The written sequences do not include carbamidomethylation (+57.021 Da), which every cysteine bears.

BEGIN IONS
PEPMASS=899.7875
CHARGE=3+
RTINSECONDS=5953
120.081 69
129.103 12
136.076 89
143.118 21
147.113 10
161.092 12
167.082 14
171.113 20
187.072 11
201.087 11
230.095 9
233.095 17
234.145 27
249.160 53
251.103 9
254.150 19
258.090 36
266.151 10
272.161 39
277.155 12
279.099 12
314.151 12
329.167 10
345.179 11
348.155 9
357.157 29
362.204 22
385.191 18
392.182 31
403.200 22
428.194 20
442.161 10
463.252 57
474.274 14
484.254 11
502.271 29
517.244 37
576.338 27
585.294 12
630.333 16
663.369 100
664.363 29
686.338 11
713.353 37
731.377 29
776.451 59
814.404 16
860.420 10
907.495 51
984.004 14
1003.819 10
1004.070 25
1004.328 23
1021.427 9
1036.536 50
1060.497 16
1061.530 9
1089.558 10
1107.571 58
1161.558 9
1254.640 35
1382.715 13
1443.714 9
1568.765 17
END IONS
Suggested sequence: GITMVQTPSTLGEQFAEMISLTQSK
Match confidence: 99%
Other candidates: none in contention
Modifications: none
Monoisotopic mass: 2696.3401 Da
Mass error: +0.2 ppm
Intensity explained: 58%
Cleavages seen: 18 of 24
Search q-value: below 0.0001
From protein: Inter-alpha-trypsin inhibitor heavy chain 2 (itih2, A0A8C4NZU9)
Location: 227-251
Measured neutral mass: 2696.341 Da
Interpreted peaks:
663.369 → y6+
120.081 → immonium F
776.451 → y7+
1107.571 → y10+
463.252 → y4+
907.495 → y8+
1036.536 → y9+
272.161 → b3+
1254.640 → y11+
731.377 → b7+
502.271 → b5+
576.338 → y5+
234.145 → y2+
362.204 → y3+
403.200 → b4+
143.118 → a2+
171.113 → b2+
254.150 → b3-H2O+
385.191 → b4-H2O+
233.095 → TM internal
1568.765 → y14+
630.333 → b6+
474.274 → a5+
129.103 → y1-H2O+
187.072 → GE internal
345.179 → y3-NH3+
201.087 → AE internal
1089.558 → y10-H2O+
147.113 → y1+
348.155 → FAE internal
1443.714 → b14+

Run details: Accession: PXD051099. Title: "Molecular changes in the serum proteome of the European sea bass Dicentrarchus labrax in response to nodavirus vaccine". Species of origin: Dicentrarchus labrax. Sample conditions: material: blood serum. The digestion used trypsin. Note that the instrument was Orbitrap Exploris 480.